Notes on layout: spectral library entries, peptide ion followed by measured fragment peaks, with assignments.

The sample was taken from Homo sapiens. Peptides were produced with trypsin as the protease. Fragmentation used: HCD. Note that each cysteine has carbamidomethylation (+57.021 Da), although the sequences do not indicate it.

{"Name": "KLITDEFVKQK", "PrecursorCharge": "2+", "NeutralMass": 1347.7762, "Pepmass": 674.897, "ions": {"101.072": [5, "Imm-Q"],"101.108": [8, "a1+"],"129.102": [100, "y1-H2O+"],"130.086": [5, "y1-NH3+"],"147.113": [9, "y1+"],"197.165": 18,"199.180": 5,"224.176": [6, "b2-H2O+"],"225.160": [6, "b2-NH3+"],"240.134": 6,"242.186": [13, "b2+"],"244.129": 73,"257.161": [12, "y2-H2O+"],"258.145": [16, "y2-NH3+"],"261.123": 4,"275.171": [15, "y2+"],"327.276": [5, "a3+"],"337.260": [10, "b3-H2O+"],"355.270": [15, "b3+"],"403.267": [17, "y3+"],"502.336": [6, "y4+"],"504.246": 9,"505.249": 25,"554.307": [8, "y9++"],"571.345": [7, "b5+"],"592.262": 5,"592.838": [6, "b10-H2O++"],"601.843": [7, "b10++"],"610.849": [9, "y10++"],"649.404": [5, "y5+"],"665.891": [10, "prec-H2O++"],"666.387": [16, "prec-NH3++"],"778.447": [8, "y6+"],"847.457": [5, "b7+"],"893.474": [9, "y7+"],"946.526": [14, "b8+"],"994.522": [29, "y8+"],"1074.620": [7, "b9+"],"1107.606": [28, "y9+"],"1220.690": [13, "y10+"]}}
Chance of being right: 0.99